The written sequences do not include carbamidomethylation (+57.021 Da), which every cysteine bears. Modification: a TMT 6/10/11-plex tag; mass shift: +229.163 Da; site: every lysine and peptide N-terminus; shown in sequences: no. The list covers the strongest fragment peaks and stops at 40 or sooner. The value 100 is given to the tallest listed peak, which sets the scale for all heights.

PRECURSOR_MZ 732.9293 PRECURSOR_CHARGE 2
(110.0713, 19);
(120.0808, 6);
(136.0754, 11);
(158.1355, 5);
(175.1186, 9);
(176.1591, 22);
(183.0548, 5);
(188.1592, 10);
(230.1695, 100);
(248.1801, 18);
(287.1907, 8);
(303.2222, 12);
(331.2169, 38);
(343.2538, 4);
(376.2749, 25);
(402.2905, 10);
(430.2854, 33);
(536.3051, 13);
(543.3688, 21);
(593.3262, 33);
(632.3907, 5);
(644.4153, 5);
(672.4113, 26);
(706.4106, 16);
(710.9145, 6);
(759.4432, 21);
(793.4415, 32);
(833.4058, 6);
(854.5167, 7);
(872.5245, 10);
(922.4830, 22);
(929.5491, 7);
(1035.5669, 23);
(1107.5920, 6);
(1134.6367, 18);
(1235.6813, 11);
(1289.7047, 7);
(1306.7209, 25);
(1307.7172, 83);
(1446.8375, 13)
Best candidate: TVLESLGCK
Probability: 0.99
Molecular formula: C58[13C]8H115N13[15N]2O19S | Mass error: +1.2 ppm | Share of listed intensity explained: 63% | Bond coverage: 8 of 8 | Protein match: V-type proton ATPase subunit H (NEMVEDRAFT_v1g164874, A7S0D1) | Species: Nematostella vectensis | Neutral mass: 1463.844 Da | Residues the ladder does not order: none
What each peak is:
230.1695	whole tag
331.2169	b1
593.3262	y3
430.2854	b2
793.4415	y5
672.4113	b4
376.2749	y1
1035.5669	y7
922.4830	y6
543.3688	b3
759.4432	b5
1134.6367	y8
706.4106	y4
536.3051	y2
303.2222	a1
872.5245	b6
402.2905	a2
854.5167	b6-H2O
929.5491	b7
644.4153	a4

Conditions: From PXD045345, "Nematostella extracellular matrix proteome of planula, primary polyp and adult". Sample from Nematostella vectensis. Protein digestion was performed with trypsin. Analysis was carried out on Q Exactive.